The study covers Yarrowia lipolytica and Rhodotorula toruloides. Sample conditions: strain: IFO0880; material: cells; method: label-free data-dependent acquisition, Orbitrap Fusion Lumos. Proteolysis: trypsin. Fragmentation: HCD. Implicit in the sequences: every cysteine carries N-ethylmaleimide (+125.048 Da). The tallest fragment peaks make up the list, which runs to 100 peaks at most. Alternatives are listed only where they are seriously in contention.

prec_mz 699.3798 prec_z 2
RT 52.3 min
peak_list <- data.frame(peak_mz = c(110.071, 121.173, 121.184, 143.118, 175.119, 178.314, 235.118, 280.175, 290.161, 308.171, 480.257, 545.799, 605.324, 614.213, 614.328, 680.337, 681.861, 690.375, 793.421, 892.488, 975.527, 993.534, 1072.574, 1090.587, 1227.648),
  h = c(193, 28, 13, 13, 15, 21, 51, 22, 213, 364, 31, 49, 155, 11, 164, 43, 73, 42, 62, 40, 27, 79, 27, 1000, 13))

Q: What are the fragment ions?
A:
175.119 y(1) +R
480.257 y(4) +SFA
680.337 y(6) +AE
793.421 y(7) +I
892.488 y(8) +V
993.534 y(9) +T
1090.587 y(10) +P
545.799 y(10)²⁺
1227.648 y(11) +H
614.328 y(11)²⁺
308.171 b(3) +GIH
975.527 y(9)-H2O
1072.574 y(10)-H2O
605.324 y(11)-H2O²⁺
290.161 b(3)-H2O
143.118 a(2)
280.175 a(3)
690.375 prec-H2O²⁺
235.118 internal HP
110.071 H immonium

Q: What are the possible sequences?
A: GIHPTVIAESFAR [99%]

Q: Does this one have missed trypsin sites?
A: No missed sites.